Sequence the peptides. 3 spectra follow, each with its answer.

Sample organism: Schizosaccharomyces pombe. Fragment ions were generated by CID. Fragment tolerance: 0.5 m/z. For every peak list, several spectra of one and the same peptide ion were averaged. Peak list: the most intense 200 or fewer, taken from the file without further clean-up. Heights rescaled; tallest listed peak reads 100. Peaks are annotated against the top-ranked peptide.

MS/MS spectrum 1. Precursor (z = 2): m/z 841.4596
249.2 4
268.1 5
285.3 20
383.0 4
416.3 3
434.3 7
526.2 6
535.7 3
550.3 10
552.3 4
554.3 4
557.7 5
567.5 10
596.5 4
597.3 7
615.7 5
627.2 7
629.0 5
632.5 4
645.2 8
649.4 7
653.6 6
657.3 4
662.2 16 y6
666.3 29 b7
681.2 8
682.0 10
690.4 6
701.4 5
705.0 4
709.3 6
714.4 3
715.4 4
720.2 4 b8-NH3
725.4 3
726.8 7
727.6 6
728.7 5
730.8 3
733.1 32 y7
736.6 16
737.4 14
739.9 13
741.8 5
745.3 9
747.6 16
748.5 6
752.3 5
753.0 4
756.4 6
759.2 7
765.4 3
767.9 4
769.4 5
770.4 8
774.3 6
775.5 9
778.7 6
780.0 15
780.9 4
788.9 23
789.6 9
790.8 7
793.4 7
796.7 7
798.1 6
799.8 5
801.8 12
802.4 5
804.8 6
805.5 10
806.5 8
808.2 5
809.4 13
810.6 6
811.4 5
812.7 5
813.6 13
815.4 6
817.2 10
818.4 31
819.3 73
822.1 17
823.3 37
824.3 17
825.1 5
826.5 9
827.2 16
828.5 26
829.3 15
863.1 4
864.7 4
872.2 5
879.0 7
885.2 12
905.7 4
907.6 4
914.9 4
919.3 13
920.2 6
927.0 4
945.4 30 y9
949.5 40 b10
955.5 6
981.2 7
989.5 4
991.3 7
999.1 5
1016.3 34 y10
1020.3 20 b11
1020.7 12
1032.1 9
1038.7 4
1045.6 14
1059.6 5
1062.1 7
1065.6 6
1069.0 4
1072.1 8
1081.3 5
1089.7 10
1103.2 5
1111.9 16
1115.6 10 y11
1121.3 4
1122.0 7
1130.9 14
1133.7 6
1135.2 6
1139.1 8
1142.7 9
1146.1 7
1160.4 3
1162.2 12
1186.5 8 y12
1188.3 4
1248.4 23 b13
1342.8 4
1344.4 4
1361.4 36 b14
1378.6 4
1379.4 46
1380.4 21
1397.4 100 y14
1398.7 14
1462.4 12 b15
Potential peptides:
1. NAVPNAVAVLADILTNS (99%)
Elemental formula: C73H124N20O25

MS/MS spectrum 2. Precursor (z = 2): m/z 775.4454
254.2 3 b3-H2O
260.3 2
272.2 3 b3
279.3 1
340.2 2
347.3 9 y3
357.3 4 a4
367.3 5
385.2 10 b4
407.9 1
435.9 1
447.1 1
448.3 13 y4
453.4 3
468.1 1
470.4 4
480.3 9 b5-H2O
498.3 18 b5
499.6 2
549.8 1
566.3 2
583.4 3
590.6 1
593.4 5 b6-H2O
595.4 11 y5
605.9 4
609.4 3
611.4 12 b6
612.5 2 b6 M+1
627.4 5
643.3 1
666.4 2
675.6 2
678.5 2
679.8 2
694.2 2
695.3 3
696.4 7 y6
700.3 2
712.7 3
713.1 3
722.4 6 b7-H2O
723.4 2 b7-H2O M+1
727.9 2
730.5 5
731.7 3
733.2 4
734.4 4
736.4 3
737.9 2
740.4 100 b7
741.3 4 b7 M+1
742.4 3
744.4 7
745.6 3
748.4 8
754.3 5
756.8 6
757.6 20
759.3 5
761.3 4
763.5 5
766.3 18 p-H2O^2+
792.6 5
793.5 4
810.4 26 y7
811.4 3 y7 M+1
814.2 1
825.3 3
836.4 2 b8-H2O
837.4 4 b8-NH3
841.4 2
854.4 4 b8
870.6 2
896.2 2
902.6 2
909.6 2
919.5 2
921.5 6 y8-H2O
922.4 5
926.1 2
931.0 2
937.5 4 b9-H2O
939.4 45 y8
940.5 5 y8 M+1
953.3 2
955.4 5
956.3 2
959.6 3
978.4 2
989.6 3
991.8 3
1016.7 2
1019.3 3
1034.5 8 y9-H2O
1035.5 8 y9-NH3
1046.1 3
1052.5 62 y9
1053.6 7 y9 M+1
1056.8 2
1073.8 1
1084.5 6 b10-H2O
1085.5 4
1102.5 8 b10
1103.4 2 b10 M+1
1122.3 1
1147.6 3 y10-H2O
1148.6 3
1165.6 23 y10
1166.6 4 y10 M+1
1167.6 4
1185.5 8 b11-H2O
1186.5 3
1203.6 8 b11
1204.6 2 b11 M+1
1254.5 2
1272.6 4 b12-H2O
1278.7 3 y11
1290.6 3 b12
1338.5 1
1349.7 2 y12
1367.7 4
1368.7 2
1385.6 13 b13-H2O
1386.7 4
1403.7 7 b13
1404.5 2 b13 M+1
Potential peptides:
1. ISALILENTFTSIK (99%)
Elemental formula: C71H120N16O22

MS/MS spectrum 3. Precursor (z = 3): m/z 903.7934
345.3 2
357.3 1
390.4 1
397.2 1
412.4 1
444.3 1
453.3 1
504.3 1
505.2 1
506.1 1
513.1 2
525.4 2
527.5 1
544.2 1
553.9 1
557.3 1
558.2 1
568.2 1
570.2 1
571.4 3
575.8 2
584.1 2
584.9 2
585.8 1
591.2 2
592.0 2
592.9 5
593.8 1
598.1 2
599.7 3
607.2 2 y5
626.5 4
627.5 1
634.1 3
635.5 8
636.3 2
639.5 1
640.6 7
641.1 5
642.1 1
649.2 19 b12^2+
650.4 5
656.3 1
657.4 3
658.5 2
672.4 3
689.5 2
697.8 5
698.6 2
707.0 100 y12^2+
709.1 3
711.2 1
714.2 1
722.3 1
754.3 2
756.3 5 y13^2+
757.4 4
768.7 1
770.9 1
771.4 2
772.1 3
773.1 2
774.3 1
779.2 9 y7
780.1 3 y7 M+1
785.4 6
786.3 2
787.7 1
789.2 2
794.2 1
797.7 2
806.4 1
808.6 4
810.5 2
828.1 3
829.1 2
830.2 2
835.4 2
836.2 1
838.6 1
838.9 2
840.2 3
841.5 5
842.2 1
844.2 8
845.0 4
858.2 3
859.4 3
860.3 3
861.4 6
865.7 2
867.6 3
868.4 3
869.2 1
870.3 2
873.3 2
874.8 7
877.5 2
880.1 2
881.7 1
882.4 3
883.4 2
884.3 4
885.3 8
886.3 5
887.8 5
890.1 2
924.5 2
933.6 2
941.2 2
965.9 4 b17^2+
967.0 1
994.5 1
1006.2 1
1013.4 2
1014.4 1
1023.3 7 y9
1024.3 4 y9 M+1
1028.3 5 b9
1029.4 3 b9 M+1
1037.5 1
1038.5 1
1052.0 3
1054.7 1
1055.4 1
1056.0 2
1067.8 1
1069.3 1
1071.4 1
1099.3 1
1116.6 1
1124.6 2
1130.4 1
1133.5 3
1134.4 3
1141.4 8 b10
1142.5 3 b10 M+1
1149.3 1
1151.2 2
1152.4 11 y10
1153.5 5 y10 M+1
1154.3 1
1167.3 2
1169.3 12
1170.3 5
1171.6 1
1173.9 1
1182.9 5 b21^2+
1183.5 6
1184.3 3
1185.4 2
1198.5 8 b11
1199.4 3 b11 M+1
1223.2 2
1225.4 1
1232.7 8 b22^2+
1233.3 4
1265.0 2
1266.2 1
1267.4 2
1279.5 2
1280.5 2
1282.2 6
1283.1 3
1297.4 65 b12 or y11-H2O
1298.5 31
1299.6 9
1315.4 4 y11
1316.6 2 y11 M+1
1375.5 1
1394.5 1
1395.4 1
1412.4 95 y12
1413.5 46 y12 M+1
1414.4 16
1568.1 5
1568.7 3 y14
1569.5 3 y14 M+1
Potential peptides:
1. KPADLFLNEIGVPYEDEGDYVVVK (99%)
Elemental formula: C125H189N27O40